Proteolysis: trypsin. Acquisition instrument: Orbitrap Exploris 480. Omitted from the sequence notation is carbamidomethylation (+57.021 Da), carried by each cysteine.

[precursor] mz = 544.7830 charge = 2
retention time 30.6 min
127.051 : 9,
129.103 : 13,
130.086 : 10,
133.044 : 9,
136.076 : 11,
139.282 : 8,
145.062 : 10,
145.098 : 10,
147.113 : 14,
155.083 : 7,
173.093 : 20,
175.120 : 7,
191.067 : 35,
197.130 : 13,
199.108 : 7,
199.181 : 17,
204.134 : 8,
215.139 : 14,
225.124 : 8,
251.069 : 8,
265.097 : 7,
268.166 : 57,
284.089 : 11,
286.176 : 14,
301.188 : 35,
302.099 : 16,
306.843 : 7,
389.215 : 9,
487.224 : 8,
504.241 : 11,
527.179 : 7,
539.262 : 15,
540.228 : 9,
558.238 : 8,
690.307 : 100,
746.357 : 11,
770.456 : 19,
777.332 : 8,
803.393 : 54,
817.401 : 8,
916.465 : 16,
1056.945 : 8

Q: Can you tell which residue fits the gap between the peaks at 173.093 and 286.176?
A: Here the gap is 113.083, a match for leucine or isoleucine (L/I) with its residue mass of 113.084.

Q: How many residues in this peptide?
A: The peptide has 11 residues.

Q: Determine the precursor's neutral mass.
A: 1087.551 Da, calculated as (m/z − 1.00728) × 2.

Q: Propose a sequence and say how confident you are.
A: ATLLGEDGNAK, probability 99%

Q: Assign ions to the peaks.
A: y(1) = 147.113 | y(4) = 389.215 | y(5) = 504.241 | y(7) = 690.307 | y(8) = 803.393 | b(2) = 173.093 | b(3) = 286.176 | y(1)-H2O = 129.103 | y(1)-NH3 = 130.086 | b(2)-H2O = 155.083 | b(3)-H2O = 268.166 | a(2) = 145.098 | TL-H2O internal = 197.130 | TL internal = 215.139 | GED-H2O internal = 284.089 | GED internal = 302.099